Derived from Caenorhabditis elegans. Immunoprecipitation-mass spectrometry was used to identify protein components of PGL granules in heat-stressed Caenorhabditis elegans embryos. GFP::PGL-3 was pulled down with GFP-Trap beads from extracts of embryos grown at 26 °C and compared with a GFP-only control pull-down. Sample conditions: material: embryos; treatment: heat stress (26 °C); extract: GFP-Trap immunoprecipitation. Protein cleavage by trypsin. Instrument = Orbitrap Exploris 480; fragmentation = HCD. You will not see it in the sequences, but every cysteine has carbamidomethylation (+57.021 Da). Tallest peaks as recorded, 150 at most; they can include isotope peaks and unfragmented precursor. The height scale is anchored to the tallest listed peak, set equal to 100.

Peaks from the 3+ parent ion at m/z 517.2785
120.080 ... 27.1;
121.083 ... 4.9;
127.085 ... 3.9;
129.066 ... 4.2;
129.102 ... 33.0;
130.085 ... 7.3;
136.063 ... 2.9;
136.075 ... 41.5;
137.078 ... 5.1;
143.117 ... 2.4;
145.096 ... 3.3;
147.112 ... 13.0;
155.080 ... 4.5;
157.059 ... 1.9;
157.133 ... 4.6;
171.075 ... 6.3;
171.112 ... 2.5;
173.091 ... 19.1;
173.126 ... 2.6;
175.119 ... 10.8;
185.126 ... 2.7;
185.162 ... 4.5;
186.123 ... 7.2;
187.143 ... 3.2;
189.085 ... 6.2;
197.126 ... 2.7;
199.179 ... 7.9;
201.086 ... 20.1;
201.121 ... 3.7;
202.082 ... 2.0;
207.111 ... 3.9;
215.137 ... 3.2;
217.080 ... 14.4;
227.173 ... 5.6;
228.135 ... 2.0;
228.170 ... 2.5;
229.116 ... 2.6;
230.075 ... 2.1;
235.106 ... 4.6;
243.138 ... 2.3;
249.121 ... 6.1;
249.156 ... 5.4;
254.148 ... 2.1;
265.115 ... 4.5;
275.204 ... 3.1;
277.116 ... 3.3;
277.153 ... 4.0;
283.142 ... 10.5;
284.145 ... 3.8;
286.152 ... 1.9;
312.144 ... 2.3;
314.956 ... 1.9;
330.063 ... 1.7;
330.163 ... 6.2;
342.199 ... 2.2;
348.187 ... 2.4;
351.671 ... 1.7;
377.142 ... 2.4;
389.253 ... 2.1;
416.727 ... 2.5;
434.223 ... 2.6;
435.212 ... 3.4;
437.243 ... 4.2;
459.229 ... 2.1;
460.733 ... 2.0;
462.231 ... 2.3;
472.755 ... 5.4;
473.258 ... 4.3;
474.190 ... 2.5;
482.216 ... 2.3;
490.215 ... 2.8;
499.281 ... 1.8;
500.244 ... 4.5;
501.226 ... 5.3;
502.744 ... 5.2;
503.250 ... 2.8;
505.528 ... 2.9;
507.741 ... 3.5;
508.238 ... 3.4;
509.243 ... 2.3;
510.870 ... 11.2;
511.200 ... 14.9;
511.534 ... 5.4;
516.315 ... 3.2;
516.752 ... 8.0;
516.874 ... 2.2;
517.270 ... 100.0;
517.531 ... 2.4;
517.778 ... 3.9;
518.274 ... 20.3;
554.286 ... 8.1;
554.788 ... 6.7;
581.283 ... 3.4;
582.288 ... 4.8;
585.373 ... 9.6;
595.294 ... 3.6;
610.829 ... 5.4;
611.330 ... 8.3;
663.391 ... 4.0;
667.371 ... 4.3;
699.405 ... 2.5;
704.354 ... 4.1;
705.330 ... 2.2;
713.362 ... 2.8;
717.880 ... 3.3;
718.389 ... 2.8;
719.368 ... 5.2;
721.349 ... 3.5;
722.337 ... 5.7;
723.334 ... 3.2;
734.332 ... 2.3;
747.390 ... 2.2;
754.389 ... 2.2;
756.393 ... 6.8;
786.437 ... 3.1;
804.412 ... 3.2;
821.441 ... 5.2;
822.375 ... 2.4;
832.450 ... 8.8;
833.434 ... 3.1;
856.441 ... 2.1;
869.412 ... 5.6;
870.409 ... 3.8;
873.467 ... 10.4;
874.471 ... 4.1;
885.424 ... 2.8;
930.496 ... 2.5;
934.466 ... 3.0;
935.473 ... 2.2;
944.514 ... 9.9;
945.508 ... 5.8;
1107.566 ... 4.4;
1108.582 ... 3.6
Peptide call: TDLLYASSNPVNKK
Confidence: 0.99
Mods: none
Chemical formula: C68H112N18O23
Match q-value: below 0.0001
Protein: glutamate synthase (NADH) (CELE_W07E11.1, K8F7V7)
Observed mass: 1548.814 Da
Fragment annotation:
  147.112 y1 +K
  275.204 y2 +K
  389.253 y3 +N
  585.373 y5 +PV
  699.405 y6 +N
  786.437 y7 +S
  873.467 y8 +S
  437.243 y8++
  944.514 y9 +A
  472.755 y9++
  1107.566 y10 +Y
  554.286 y10++
  610.829 y11++ +L
  667.371 y12++ +L
  217.080 b2 +TD
  330.163 b3 +L
  129.102 y1-H2O
  130.085 y1-NH3
  856.441 y8-NH3
  189.085 a2
  517.270 precursor+++
  342.199 int DLL
  348.187 int LYA
  136.075 Y immonium
  137.078 Y immonium iso1
  473.258 y9++ iso1
  554.788 y10++ iso1
  874.471 y8 iso1